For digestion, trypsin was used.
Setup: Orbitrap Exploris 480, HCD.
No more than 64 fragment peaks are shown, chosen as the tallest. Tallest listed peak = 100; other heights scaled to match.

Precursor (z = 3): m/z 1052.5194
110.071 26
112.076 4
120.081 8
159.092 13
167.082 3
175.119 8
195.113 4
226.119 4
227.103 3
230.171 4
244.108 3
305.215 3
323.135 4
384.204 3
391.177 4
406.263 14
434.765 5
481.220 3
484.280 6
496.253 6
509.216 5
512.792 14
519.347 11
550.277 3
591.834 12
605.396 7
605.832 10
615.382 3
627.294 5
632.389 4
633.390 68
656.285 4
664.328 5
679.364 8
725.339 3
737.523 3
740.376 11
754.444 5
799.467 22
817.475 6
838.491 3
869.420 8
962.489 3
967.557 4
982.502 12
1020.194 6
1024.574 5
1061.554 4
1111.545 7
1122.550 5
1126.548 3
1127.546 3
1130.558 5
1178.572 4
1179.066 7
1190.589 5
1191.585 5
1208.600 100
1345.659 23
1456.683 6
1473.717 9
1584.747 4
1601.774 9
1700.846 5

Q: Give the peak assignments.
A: 175.12 y(1)+ +R | 496.25 y(4)+ +SSF | 627.29 y(5)+ +M | 740.38 y(6)+ +L | 869.42 y(7)+ +E | 982.50 y(8)+ +L | 1111.55 y(9)+ +E | 1208.60 y(10)+ +P | 1345.66 y(11)+ +H | 1473.72 y(12)+ +Q | 1601.77 y(13)+ +Q | 1700.85 y(14)+ +V | 406.26 b(1)+ +(tmtpro)-T | 519.35 b(2)+ +L | 633.39 b(3)+ +N | 1122.55 b(8)+ | 1190.59 y(10)-H2O+ | 664.33 y(11)-H2O++ | 1456.68 y(12)-NH3+ | 1584.75 y(13)-NH3+ | 615.38 b(3)-H2O+ | 799.47 b(5)-H3PO4+ | 967.56 b(7)-H3PO4+ | 1024.57 b(8)-H3PO4+ | 605.40 a(3)+ | 226.12 internal PAG | 227.10 internal PE | 244.11 internal GW | 391.18 internal GWF | 110.07 imm. H | 120.08 imm. F | 159.09 imm. W | 305.22 whole tag | 1191.59 y(10)-H2O+ iso1

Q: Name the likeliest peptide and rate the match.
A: (tmtpro)-TLNPS(ph)PAGWFVQQHPELELMSSFR [0.99]

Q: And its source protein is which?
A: Serine/threonine-protein kinase 11-interacting protein (STK11IP, Q8N1F8), residues 400 to 423.

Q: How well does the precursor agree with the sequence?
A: A theoretical m/z of 1052.5163 puts the error at +2.9 ppm.

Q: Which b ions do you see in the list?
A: b1, b2, b3 and b8.

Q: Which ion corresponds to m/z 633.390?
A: Identity of m/z 633.390: b(3)+ - the first 3 residues (TLN), charge 1+.